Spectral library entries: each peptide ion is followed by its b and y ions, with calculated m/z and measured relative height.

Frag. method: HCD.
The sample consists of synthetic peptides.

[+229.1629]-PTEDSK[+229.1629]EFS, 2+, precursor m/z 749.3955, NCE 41
(327.223, 3.0) (b1)
(428.271, 26.0) (b2)
(557.313, 25.0) (b3)
(558.819, 16.0) (b6^2+)
(623.340, 28.0) (b7^2+)
(672.340, 100.0) (b4)
(739.419, 19.0) (y4)
(759.372, 13.0) (b5)
(826.451, 63.0) (y5)
(941.478, 22.0) (y6)
(1070.520, 9.0) (y7)
(1171.568, 7.0) (y8)

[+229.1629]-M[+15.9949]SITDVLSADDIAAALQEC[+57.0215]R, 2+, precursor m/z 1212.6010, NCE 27
(175.119, 20.0) (y1)
(335.150, 49.0) (y2)
(377.206, 24.0) (b1)
(464.192, 14.0) (y3)
(577.322, 42.0) (b3)
(592.251, 22.0) (y4)
(678.369, 26.0) (b4)
(705.335, 28.0) (y5)
(776.372, 38.0) (y6)
(793.396, 100.0) (b5)
(847.409, 24.0) (y7)
(892.465, 44.0) (b6)
(918.446, 33.0) (y8)
(1005.549, 48.0) (b7)
(1031.530, 78.0) (y9)
(1092.581, 22.0) (b8)
(1146.557, 60.0) (y10)
(1163.618, 15.0) (b9)
(1261.584, 16.0) (y11)
(1278.645, 33.0) (b10)
(1393.672, 27.0) (b11)
(1419.653, 34.0) (y13)
(1532.737, 29.0) (y14)

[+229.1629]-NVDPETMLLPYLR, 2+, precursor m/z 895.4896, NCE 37
(175.119, 16.0) (y1)
(288.203, 2.0) (y2)
(344.213, 31.0) (b1)
(443.282, 12.0) (b2)
(548.319, 16.0) (y4)
(558.308, 90.0) (b3)
(661.403, 5.0) (y5)
(774.487, 3.0) (y6)
(784.404, 6.0) (b5)
(885.452, 8.0) (b6)
(905.528, 3.0) (y7)
(1006.575, 11.0) (y8)
(1016.492, 12.0) (b7)
(1129.576, 12.0) (b8)
(1135.618, 2.0) (y9)
(1232.671, 100.0) (y10)
(1242.660, 8.0) (b9)
(1347.698, 8.0) (y11)
(1446.766, 4.0) (y12)

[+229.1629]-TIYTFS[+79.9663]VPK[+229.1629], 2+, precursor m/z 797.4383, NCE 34
(331.218, 33.0) (b1)
(376.276, 14.0) (y1)
(444.302, 34.0) (b2)
(473.328, 100.0) (y2)
(572.397, 15.0) (y3)
(607.365, 25.0) (b3)
(708.413, 20.0) (b4)
(855.481, 9.0) (b5)

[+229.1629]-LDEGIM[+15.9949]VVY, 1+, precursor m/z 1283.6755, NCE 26
(343.254, 6.0) (b1)
(458.281, 22.0) (b2)
(587.324, 20.0) (b3)
(644.345, 12.0) (b4)
(757.429, 50.0) (b5)
(904.465, 37.0) (b6)
(941.428, 1.0) (y8)
(1003.533, 65.0) (b7)
(1102.602, 100.0) (b8)

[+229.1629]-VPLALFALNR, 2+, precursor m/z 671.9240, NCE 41
(175.119, 36.0) (y1)
(289.162, 6.0) (y2)
(329.239, 75.0) (b1)
(402.246, 5.0) (y3)
(426.291, 3.0) (b2)
(473.283, 10.0) (y4)
(539.375, 8.0) (b3)
(610.413, 30.0) (b4)
(620.352, 11.0) (y5)
(723.497, 28.0) (b5)
(733.436, 7.0) (y6)
(804.473, 14.0) (y7)
(870.565, 9.0) (b6)
(917.557, 8.0) (y8)
(941.602, 6.0) (b7)
(1014.609, 100.0) (y9)

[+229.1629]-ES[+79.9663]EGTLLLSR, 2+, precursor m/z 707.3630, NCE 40
(175.119, 100.0) (y1)
(262.151, 30.0) (y2)
(301.205, 5.0) (y5^2+)
(359.213, 61.0) (b1)
(375.235, 16.0) (y3)
(488.319, 13.0) (y4)
(526.211, 6.0) (b2)
(601.403, 10.0) (y5)
(702.451, 6.0) (y6)
(759.472, 35.0) (y7)
(813.323, 3.0) (b5)
(888.515, 17.0) (y8)
(926.407, 5.0) (b6)

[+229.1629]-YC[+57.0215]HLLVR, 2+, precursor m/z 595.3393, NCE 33
(175.119, 100.0) (y1)
(274.187, 7.0) (y2)
(393.234, 22.0) (b1)
(402.207, 54.0) (b4^2+)
(458.749, 42.0) (b5^2+)
(508.283, 12.0) (b6^2+)
(553.264, 10.0) (b2)
(637.414, 8.0) (y5)
(690.323, 36.0) (b3)
(797.445, 17.0) (y6)
(803.407, 32.0) (b4)
(916.491, 30.0) (b5)
(1015.560, 21.0) (b6)